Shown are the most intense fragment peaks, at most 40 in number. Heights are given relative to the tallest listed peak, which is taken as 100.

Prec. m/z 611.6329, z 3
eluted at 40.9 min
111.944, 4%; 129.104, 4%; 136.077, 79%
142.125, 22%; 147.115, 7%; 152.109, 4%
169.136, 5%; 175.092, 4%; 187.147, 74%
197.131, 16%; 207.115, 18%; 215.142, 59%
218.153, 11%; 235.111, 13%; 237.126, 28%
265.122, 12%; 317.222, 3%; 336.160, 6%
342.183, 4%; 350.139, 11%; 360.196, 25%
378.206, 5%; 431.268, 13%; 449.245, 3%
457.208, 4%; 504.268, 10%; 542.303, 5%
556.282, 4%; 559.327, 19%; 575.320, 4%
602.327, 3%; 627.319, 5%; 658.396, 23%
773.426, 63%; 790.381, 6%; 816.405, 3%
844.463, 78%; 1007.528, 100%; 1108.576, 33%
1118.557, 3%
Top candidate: AMM[+15.9949]NIVHGSDSVLSAER
Confidence: 45%
Next best: AM[+15.9949]MNIVHGSDSVLSAER, probability 15%
The doubt is over which residue is modified.
Measured neutral mass: 1831.877 Da
Ion assignments for the leading candidate: y5 (575.320); a2 (175.092)

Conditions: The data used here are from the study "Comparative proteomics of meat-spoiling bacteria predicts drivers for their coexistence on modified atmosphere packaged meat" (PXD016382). The digesting enzyme was trypsin. Fragment spectra were generated by HCD and measured on Q Exactive HF-X.